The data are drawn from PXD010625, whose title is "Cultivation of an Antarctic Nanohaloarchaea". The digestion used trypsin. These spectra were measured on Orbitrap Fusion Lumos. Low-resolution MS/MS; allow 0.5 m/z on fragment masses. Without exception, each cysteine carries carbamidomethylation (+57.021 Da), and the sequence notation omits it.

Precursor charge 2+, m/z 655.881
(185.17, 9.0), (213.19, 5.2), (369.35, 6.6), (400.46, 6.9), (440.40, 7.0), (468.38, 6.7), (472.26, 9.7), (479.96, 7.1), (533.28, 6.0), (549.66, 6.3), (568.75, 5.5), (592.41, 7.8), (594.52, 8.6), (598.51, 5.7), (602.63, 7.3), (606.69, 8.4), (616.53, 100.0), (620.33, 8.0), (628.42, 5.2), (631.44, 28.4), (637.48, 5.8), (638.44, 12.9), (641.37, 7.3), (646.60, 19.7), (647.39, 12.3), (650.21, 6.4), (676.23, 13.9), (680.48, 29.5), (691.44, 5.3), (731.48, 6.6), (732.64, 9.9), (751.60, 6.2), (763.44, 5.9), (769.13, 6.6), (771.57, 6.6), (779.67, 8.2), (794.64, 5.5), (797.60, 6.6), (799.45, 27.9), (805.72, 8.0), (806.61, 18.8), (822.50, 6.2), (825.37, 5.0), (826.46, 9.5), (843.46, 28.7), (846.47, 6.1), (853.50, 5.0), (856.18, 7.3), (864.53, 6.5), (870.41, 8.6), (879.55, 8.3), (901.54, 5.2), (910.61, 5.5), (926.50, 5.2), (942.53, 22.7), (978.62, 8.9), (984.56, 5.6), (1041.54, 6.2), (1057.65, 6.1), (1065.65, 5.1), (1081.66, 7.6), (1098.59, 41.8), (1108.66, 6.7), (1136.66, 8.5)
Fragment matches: 631.44 [y7] | 843.46 [y9] | 942.53 [y10] | 1098.59 [y11] | 213.19 [b2] | 369.35 [b3] | 468.38 [b4] | 680.48 [b6] | 751.60 [b7] | 822.50 [b8] | 879.55 [b9] | 978.62 [b10] | 1065.65 [b11] | 1136.66 [b12] | 825.37 [y9-H2O] | 826.46 [y9-NH3] | 1081.66 [y11-NH3] | 185.17 [a2] | 440.40 [a4] | 1108.66 [a12]
Best candidate: LVRVPDAAGVSAR
Estimated confidence: 99%
Molecular formula: C56H99N19O17
Monoisotopic mass: 1309.7466 Da
Matched intensity: 36%
Bonds covered: 10 of 12
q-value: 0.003
Neutral mass: 1309.747 Da